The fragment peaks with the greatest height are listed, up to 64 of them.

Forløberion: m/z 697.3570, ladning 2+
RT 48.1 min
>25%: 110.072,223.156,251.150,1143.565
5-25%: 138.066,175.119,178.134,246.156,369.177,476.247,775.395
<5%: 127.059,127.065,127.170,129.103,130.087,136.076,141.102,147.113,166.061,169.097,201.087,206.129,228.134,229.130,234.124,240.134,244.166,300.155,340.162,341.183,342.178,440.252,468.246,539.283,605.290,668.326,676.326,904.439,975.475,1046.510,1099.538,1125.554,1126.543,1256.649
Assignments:
y1	175.119
y2	246.156
y4	476.247
y5	605.290
y6	676.326
y7	775.395
y8	904.439
y9	975.475
y10	1046.510
y11	1143.565
y12	1256.649
b2	251.150
y2-NH3	229.130
y11-H2O	1125.554
y11-NH3	1126.543
a2	223.156
int. PA-CO	141.102
int. PA	169.097
int. AE	201.087
int. PAA	240.134
int. AEV	300.155
int. PAAE	369.177
int. PAAEV	468.246
int. PAAEVA	539.283
immonium H	110.072
Top hit: HIPAAEVAETEAR (99%)
Modified residues: none
Formula: C59H96N18O21
Calculated mass: 1392.6997 Da
Error: -0.2 ppm
Share of listed intensity explained: 83%
From protein: Probable quinol oxidase subunit 1 (qoxB, Q99V37)
Protein's organism: Staphylococcus aureus
Observed mass: 1392.699 Da
Order not fixed by the main ion series: T10-E11

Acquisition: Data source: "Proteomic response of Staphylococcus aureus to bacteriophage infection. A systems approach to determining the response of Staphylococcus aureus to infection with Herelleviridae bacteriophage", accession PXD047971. The sample comes from Staphylococcus aureus. Sample details: strain: SA191REV (sequence type 239); material: cells; medium: LB. The sample was digested using trypsin. Source instrument: Q Exactive HF.